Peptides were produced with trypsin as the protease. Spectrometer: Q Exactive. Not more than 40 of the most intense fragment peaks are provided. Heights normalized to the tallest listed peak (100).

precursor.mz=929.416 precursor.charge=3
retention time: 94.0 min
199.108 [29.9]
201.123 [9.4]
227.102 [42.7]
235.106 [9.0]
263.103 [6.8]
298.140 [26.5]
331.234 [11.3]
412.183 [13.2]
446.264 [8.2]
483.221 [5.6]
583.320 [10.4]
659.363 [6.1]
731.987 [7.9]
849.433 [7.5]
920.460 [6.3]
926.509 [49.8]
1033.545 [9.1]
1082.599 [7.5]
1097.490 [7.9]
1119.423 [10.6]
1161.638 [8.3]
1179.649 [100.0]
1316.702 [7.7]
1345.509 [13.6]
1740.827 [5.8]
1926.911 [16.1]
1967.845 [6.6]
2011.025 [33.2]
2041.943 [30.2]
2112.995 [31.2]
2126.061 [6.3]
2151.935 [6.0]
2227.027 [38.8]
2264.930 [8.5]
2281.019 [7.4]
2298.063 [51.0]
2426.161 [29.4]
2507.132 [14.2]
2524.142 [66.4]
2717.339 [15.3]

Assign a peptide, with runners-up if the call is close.
FDPEANADDAC[Carbamidomethyl]TYHPGVPVFHDALK, 0.90

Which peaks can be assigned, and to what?
* 331.234 = y(3)
* 446.264 = y(4)
* 583.320 = y(5)
* 926.509 = y(8)
* 1082.599 = y(10)
* 1179.649 = y(11)
* 1316.702 = y(12)
* 1926.911 = y(17)
* 2041.943 = y(18)
* 2112.995 = y(19)
* 2227.027 = y(20)
* 2298.063 = y(21)
* 2524.142 = y(23)
* 263.103 = b(2)
* 1161.638 = y(11)-H2O
* 2281.019 = y(21)-NH3
* 2507.132 = y(23)-NH3
* 235.106 = a(2)
* 199.108 = internal-PE-CO
* 227.102 = internal-PE
* 298.140 = internal-PEA
* 412.183 = internal-PEAN
* 483.221 = internal-PEANA

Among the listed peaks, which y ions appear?
y3, y4, y5, y8, y10, y11, y12, y17, y18, y19, y20, y21 and y23.